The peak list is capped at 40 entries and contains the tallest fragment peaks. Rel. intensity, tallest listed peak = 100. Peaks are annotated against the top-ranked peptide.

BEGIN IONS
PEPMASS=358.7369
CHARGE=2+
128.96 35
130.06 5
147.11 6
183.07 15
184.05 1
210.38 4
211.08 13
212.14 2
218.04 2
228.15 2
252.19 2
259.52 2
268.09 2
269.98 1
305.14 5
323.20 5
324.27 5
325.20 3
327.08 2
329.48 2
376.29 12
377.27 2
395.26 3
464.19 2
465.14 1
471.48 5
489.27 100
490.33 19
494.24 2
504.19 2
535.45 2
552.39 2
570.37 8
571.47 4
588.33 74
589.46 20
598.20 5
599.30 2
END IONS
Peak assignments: 128.96 -> y1-18, 147.11 -> y1, 211.08 -> b2-17, 218.04 -> y2, 228.15 -> b2, 305.14 -> y3, 323.20 -> b3-18, 376.29 -> y4, 377.27 -> y4+i, 395.26 -> b4-17, 489.27 -> y5, 490.33 -> y5+i, 552.39 -> b6-18, 570.37 -> b6, 571.47 -> b6+i, 588.33 -> y6, 589.46 -> y6+i
Suggested sequence: KVIASAK
Match confidence: 0.99
Modified residues: none; Mass error: +0.0 ppm; Backbone bonds with an ion: 6 of 6; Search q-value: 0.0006; Precursor neutral mass: 715.459 Da

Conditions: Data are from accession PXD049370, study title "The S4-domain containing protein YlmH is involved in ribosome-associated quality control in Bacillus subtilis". Sample organism: Bacillus subtilis subsp. subtilis str. 168. Peptides were generated by digestion with trypsin. The instrument in this experiment was Q Exactive Plus. MS2 resolution: low (0.5 m/z tolerance).